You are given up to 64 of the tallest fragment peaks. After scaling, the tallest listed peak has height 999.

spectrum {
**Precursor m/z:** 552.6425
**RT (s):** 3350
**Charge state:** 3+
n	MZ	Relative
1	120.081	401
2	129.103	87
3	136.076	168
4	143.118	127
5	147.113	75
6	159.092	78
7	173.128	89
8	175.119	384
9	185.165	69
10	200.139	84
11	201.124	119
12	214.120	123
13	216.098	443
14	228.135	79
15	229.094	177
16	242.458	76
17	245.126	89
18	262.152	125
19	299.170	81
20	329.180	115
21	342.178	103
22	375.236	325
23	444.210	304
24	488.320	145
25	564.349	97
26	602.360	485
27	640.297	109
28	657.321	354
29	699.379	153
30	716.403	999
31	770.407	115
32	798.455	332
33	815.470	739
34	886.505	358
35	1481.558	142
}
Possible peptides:
1) TNLDVNLAVNNLLSR	99%
Mods: none; Precursor mass error: +3.3 ppm; Protein: E3 ubiquitin-protein ligase UBR5 (UBR5, O95071)
Interpreted peaks: y1 = 175.119 | y2 = 262.152 | y3 = 375.236 | y4 = 488.320 | y5 = 602.360 | y6 = 716.403 | y7 = 815.470 | y8 = 886.505 | b2 = 216.098 | b3 = 329.180 | b4 = 444.210 | b6 = 657.321 | b7 = 770.407 | y2-NH3 = 245.126 | y6-NH3 = 699.379 | y7-NH3 = 798.455 | b6-NH3 = 640.297 | int(LS-CO) = 173.128 | int(NL-CO) = 200.139 | int(LS) = 201.124 | int(VN) = 214.120 | int(NL) = 228.135 | int(NN) = 229.094 | int(NLA) = 299.170 | int(NNL) = 342.178

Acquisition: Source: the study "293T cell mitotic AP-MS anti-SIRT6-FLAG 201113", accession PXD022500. Organism: Homo sapiens. Experimental condition: strain: HEK293T; material: cells; treatment: paclitaxel (mitotic arrest); time: mitosis; medium: DMEM with 10% fetal bovine serum; extract: anti-FLAG immunoprecipitation, in-gel digest. The peptides result from digestion with trypsin. For these measurements the instrument was Q Exactive HF and fragmentation was done by HCD.